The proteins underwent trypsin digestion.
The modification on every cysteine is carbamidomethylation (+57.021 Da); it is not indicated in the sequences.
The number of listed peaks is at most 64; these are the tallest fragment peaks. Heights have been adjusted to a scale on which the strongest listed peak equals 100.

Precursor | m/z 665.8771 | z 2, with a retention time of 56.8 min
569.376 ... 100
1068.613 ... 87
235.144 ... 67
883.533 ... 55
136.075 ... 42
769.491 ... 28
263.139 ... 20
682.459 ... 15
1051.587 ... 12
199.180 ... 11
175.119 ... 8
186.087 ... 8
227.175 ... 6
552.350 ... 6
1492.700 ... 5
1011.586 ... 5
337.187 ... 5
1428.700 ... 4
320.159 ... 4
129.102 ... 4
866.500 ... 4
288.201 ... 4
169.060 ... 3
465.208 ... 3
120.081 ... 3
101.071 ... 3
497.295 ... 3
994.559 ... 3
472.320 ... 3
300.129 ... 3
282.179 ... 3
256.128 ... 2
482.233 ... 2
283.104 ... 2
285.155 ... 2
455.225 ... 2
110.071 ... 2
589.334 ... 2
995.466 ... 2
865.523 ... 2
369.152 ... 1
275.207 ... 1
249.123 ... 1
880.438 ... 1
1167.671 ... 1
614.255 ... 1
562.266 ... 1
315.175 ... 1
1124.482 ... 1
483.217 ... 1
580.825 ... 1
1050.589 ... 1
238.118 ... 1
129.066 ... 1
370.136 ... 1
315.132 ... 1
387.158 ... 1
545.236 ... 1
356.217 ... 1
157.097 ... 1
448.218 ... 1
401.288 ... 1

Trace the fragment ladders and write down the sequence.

Converting the precursor at m/z 665.8771 (2+) to neutral mass gives 1329.740 Da.

y ladder as read from the C-terminus, with water plus a proton (19.018) as the base:
y1 175.119: +156.101 = R
y2 288.201: +113.082 = L/I
y3 401.288: +113.087 = L/I
y4 472.320: +71.032 = A
y5 569.376: +97.056 = P
y6 682.459: +113.083 = L/I
y7 769.491: +87.032 = S
y8 883.533: +114.042 = N
y9 1011.586: +128.053 = Q
y10 1068.613: +57.027 = G
y11 1167.671: +99.058 = V
Subtract the last y ion from the whole peptide (MH+): 163.08 = Y

Reading from the N-terminal end, the b series starts at a proton (1.007):
b2 263.139: +262.132 = possibly V + Y (order not shown)
b3 320.159: +57.020 = G
b4 448.218: +128.059 = Q
b5 562.266: +114.048 = N

For the matched peptide, YVGQNSIPALLR, the calculated mass is 1329.740 Da. These steps cannot tell L from I.

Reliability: secure
Explained peaks: 569.376 = y5 | 1068.613 = y10 | 235.144 = a2 | 883.533 = y8 | 136.075 = immonium Y | 769.491 = y7 | 263.139 = b2 | 682.459 = y6 | 1051.587 = y10-NH3 | 199.180 = int(LL-CO) | 175.119 = y1 | 186.087 = int(GQ) | 227.175 = int(LL) | 552.350 = y5-NH3 | 1011.586 = y9 | 320.159 = b3 | 129.102 = int(VG-CO) | 866.500 = y8-NH3 | 288.201 = y2 | 101.071 = immonium Q | 497.295 = y9-H2O²⁺ | 994.559 = y9-NH3 | 472.320 = y4 | 300.129 = int(GQN) | 282.179 = int(IPA) | 285.155 = int(VGQ) | 865.523 = y8-H2O | 1167.671 = y11 | 562.266 = b5 | 1050.589 = y10-H2O | 545.236 = b5-NH3 | 157.097 = int(VG) | 448.218 = b4 | 401.288 = y3